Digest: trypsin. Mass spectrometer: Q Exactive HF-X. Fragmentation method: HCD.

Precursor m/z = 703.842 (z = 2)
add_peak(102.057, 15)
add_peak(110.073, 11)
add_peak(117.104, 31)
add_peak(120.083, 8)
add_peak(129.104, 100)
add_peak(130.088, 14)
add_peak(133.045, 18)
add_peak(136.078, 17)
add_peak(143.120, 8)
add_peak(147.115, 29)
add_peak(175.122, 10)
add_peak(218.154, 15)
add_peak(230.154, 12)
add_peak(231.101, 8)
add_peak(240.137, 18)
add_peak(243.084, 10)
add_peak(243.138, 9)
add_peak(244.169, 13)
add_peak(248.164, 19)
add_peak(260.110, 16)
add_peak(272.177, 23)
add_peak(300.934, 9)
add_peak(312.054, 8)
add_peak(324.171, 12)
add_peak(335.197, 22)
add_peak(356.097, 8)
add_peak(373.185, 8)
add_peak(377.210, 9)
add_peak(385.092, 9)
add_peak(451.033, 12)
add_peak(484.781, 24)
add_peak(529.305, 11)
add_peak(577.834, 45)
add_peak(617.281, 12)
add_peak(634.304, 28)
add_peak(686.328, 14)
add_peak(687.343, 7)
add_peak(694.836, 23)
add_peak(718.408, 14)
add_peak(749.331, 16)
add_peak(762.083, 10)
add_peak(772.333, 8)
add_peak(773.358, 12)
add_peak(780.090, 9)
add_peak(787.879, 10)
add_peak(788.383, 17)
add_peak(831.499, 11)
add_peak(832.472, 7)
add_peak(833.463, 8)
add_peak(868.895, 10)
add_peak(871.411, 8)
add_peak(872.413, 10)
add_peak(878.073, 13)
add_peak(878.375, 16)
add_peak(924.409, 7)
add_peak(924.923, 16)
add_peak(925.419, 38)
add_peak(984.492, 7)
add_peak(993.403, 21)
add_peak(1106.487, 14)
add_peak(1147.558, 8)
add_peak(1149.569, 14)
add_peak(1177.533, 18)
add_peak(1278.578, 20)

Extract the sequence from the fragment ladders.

The precursor sits at m/z 703.842 with charge 2+, so the neutral mass is 1405.669 Da.

y series, read from the C-terminus, beginning at water plus a proton (19.018):
y1 175.122: +156.104 = R
y 634.304: +459.182 = a gap (residues unknown)
y 749.331: +115.027 = possibly D
y 878.375: +129.044 = E
y 993.403: +115.028 = D
y 1106.487: +113.084 = L/I
y 1177.533: +71.046 = A
y 1278.578: +101.045 = T
From the last y ion to the intact peptide (MH+): 128.10 = K

b ions, from the N-terminus, starting at a proton (1.007):
b2 230.154: +229.147 = a gap consistent with K + T
b 529.305: +299.151 = a gap consistent with L/I + W

Together the steps give KTALDE[gap 115.027][gap 459.182]R, with each open stretch written as its mass. L is written for L/I.

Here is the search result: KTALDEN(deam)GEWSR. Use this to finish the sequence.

115.027 = N(deam) (calculated 115.027)
459.182 = GEWS (calculated 459.175)
The whole peptide comes to 1405.647 Da, against 1405.669 measured.

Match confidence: high
Peak assignments: y5 = 634.30, precursor-H2O++ = 694.84, y8 = 993.40, y11 = 1278.58, y10 = 1177.53, y6 = 749.33, y7 = 878.38, E immonium = 102.06, y9 = 1106.49, b2 = 230.15, y5-NH3 = 617.28, b5 = 529.31, y1 = 175.12